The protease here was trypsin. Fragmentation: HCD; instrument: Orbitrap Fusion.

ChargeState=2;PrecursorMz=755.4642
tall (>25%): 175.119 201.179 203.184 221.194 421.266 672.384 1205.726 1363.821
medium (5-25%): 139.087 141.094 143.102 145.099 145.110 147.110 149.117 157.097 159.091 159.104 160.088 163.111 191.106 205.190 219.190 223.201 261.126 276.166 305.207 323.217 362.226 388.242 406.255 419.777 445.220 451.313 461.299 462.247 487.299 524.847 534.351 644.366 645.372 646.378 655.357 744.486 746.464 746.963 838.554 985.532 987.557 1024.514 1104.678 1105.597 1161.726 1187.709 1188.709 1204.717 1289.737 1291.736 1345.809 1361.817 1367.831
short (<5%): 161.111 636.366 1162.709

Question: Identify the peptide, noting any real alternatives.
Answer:
1. (itraq8)-TK(itraq8)PIWTR - high, 98%

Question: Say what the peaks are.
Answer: 175.119: y1+, 276.166: y2+, 462.247: y3+, 672.384: y5+, 1104.678: y6+, 406.255: b1+, 838.554: b2+, 524.847: b4++, 445.220: y3-NH3+, 655.357: y5-NH3+, 746.464: p-H2O++, 746.963: p-NH3++, 159.091: imm(W)

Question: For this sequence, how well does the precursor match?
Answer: The error is -9.9 ppm relative to the theoretical m/z of 755.4717.

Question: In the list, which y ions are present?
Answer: y1, y2, y3, y5 and y6.